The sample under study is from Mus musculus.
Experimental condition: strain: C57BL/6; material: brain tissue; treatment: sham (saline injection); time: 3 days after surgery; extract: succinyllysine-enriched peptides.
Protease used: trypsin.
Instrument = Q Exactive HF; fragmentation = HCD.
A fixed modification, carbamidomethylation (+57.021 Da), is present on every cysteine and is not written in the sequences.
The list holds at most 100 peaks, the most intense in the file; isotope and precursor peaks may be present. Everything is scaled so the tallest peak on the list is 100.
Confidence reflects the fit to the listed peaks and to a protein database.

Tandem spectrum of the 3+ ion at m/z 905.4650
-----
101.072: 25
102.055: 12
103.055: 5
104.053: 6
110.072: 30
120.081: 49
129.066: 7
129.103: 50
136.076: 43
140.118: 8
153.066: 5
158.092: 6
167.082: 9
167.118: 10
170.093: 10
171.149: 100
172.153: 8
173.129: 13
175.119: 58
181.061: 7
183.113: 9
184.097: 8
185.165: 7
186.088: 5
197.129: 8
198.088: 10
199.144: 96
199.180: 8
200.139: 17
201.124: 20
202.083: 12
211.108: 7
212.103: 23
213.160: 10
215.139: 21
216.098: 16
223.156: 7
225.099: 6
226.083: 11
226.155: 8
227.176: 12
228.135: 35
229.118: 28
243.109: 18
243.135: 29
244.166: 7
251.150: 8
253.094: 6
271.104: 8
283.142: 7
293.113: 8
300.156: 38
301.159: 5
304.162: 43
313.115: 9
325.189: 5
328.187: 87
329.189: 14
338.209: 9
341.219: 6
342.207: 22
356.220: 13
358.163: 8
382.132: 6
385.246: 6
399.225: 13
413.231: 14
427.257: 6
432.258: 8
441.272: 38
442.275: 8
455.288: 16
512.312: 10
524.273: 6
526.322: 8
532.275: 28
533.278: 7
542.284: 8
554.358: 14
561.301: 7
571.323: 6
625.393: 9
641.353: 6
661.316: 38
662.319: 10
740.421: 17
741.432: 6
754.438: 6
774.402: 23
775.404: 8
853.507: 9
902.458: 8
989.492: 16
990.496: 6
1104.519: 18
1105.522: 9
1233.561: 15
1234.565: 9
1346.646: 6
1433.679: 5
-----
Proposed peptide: VVELLADIVQNSSLEDSQIEK[Succinyl]ER (99%)
Modifications: succinylation on K21; Mass error: +2.7 ppm; Matched intensity: 70%; From protein: Cytochrome b-c1 complex subunit 1, mitochondrial (Uqcrc1, Q9CZ13); Protein's organism: Mus musculus; Residues whose order the peaks leave open: V9-S12
Fragment assignments:
171.15	a2
199.14	b2
328.19	b3
175.12	y1
304.16	y2
300.16	internal LAD
661.32	y4
441.27	b4
228.14	internal VQ
243.14	internal EL
532.28	y3
229.12	internal VE
101.07	immonium Q
774.40	y5
215.14	internal EL-28
201.12	internal SL
1104.52	y8
243.11	internal QN
200.14	internal VQ-28
740.42	b7
216.10	internal SQ
989.49	y7
455.29	internal VELL
1233.56	y9
554.36	b5
329.19	b3 isotope
356.22	internal ELL
173.13	internal SL-28
399.23	internal ADIV
102.06	immonium E
227.18	internal LL
202.08	internal NS
198.09	internal SQ-18
213.16	internal IV
662.32	y4 isotope
625.39	b6
1234.57	y9 isotope
183.11	internal SL-18
1105.52	y8 isotope
338.21	internal ELL-18
853.51	b8
199.18	internal LL-28
358.16	internal EK[Succinyl]
775.40	y5 isotope
442.28	b4 isotope
172.15	a2 isotope
902.46	y6
185.17	internal IV-28
211.11	internal VE-18
533.28	y3 isotope
990.50	y7 isotope
427.26	internal ELLA
341.22	internal IVQ
1346.65	y10
158.09	y1-17
1433.68	y11
301.16	internal LAD isotope